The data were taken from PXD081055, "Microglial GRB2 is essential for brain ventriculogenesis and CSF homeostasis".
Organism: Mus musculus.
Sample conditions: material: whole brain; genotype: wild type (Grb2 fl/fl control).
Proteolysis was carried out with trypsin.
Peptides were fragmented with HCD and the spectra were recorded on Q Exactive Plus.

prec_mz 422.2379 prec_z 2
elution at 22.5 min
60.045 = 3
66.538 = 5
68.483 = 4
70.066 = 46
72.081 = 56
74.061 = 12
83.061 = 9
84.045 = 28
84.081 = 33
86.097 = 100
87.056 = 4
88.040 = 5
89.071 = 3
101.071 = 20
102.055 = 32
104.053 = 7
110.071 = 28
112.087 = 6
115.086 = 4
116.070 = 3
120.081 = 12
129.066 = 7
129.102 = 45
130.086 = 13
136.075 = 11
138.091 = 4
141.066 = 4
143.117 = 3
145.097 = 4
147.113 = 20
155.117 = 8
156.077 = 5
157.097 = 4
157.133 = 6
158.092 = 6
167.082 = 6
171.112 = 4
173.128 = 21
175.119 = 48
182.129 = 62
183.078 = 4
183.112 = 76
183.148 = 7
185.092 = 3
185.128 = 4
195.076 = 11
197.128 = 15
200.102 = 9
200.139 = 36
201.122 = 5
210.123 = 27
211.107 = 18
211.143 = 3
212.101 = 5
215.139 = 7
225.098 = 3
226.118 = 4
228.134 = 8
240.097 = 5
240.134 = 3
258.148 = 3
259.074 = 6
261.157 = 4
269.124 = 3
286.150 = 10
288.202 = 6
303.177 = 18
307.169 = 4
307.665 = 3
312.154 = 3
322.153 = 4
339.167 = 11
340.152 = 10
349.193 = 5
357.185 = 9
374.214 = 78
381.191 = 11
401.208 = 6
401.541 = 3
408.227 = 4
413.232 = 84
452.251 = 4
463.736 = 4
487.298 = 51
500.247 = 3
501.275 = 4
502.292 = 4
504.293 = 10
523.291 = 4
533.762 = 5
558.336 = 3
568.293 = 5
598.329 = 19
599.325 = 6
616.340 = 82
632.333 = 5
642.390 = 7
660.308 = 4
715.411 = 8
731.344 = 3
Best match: QVEIAQR [confident]
Mass error: +0.3 ppm; Intensity explained: 54%; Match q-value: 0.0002; Protein match: Argininosuccinate synthase (Ass1, P16460); Residues whose order the peaks leave open: none
Fragment ions: imm(V) (72.081), imm(E-H2O) (84.045), imm(L/I) (86.097), a1 (101.071), imm(E) (102.055), imm(R-NH3) (112.087), int IA-CO (157.133), y1-NH3 (158.092), y1 (175.119), int IA (185.128), int AQ (200.102), a2 (200.139), b2-H2O (210.123), b2-NH3 (211.107), b2 (228.134), y2-NH3 (286.150), y2 (303.177), b3-H2O (339.167), b3-NH3 (340.152), y3-NH3 (357.185), y3 (374.214), precursor-H2O++ (413.232), b4-H2O (452.251), y4 (487.298), b5-H2O (523.291), y5-H2O (598.329), y5 (616.340), y6 (715.411)